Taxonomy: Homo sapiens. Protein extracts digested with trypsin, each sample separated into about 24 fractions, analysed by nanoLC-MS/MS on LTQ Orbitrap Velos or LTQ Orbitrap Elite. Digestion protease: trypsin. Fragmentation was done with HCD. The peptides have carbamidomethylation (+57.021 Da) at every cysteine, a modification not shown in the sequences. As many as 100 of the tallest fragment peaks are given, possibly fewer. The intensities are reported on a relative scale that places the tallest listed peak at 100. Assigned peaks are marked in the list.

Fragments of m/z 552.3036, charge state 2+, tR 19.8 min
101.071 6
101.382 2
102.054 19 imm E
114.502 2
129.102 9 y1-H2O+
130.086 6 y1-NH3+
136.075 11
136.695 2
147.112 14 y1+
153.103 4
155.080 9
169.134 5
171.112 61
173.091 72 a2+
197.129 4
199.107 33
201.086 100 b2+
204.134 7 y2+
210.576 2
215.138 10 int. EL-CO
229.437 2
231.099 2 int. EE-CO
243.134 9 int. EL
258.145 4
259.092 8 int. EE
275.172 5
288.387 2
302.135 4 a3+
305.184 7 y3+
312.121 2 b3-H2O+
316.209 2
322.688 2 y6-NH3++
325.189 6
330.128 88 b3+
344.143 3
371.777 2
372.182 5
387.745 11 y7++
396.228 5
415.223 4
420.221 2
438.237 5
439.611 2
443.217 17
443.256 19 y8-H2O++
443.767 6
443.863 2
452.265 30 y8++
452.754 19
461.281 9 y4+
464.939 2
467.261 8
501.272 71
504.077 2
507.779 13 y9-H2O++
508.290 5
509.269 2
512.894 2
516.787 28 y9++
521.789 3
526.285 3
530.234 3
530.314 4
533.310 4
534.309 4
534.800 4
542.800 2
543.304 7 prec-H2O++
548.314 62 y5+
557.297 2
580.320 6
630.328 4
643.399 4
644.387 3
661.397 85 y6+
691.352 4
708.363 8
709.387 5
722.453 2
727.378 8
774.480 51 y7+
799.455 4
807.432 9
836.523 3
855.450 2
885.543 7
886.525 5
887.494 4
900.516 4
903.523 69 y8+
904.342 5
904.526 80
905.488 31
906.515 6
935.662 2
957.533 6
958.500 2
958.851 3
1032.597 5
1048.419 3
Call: AEELLSRTGK (confidence 99%)
Formula: C46H82N14O17; Calculated monoisotopic mass: 1102.5982 Da; Mass error: -5.1 ppm; Intensity explained: 56%; Source protein: Phosphatidylinositol 3,4,5-trisphosphate 5-phosphatase 1 (INPP5D, Q92835); Position in protein: 15-24; Organism: Homo sapiens; Precursor neutral mass: 1102.593 Da; Order taken from the database: none
Probably co-isolated: TPPVQAAYQK, charge 2, m/z 551.80; its peaks: b2+ at 199.107, y2+ at 275.172, y3+ at 438.237, y4+ at 509.269, y6+ at 708.363, y7+ at 807.432